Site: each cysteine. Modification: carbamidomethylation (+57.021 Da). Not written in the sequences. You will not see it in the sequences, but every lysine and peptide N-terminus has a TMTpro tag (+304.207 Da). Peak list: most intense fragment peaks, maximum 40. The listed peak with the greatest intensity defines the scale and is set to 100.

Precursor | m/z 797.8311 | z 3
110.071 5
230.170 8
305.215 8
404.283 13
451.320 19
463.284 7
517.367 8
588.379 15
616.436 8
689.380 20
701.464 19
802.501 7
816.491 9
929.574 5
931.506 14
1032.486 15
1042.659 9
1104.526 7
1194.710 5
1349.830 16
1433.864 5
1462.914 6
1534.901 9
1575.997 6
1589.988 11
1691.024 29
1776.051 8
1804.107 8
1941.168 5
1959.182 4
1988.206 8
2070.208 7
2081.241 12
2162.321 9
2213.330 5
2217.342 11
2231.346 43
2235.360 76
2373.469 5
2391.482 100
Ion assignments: 451.32 y1 | 588.38 y2 | 701.46 y3 | 816.49 y4 | 929.57 y5 | 1042.66 y6 | 1589.99 y8 | 1776.05 y10 | 1988.21 y12 | 404.28 b1 | 517.37 b2 | 616.44 b3 | 802.50 b5 | 1349.83 b7 | 1462.91 b8 | 1576.00 b9 | 1691.02 b10 | 1804.11 b11 | 1941.17 b12 | 2391.48 precursor | 110.07 immonium H | 305.22 cleaved tag
Sequence: VLVADKDLLDLHK
Estimated probability: 99%
Modifications: only the fixed ones; Elemental formula: C91[13C]21H190N20[15N]6O29; Calculated monoisotopic mass: 2390.4719 Da; Intensity explained: 55%; Bonds covered: 10 of 12; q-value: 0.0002; Species: Rattus norvegicus; Neutral mass: 2390.471 Da; Order taken from the database: A4-D5, K6-D7

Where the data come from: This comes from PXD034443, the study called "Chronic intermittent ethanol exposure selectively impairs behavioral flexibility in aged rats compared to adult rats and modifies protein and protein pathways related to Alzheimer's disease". The sample was taken from Rattus norvegicus. Sample conditions: material: hippocampus; time: young adult (8 weeks old at start); tmt mix: ethanol gavage and water gavage rats; fraction: 12. Proteolytic enzyme: trypsin. Mass spectrometer: Q Exactive HF.